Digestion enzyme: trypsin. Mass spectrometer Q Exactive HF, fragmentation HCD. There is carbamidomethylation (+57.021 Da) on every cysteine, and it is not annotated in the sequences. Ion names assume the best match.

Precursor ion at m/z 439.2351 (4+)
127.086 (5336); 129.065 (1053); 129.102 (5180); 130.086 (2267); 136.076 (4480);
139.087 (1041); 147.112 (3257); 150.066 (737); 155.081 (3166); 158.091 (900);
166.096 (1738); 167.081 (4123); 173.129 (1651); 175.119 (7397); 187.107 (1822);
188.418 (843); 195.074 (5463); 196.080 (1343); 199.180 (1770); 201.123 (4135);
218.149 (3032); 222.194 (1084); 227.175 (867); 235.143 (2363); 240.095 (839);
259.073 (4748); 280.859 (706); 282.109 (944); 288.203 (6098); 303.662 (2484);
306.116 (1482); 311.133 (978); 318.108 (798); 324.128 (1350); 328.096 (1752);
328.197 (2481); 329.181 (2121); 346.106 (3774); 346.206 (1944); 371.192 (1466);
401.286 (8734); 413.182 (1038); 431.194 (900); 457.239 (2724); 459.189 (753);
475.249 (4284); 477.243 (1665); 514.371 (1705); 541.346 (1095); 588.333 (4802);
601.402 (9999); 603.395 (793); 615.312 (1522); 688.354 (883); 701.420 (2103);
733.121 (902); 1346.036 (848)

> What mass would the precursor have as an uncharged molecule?
1752.911 Da, the result of (m/z minus 1.00728) times 4.

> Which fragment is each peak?
  147.112 y1 +K
  218.149 y2 +A
  346.206 y3 +Q
  475.249 y4 +E
  588.333 y5 +L
  701.420 y6 +L
  155.081 b2 +GP
  129.102 y1-H2O
  130.086 y1-NH3
  201.123 y2-NH3
  328.197 y3-H2O
  329.181 y3-NH3
  457.239 y4-H2O
  127.086 a2
  306.116 EGH-H2O internal
  324.128 EGH internal
  371.192 LEQ internal
  477.243 PLHE internal

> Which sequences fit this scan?
GPEGHPLHEVLLEQAK
Certainty: high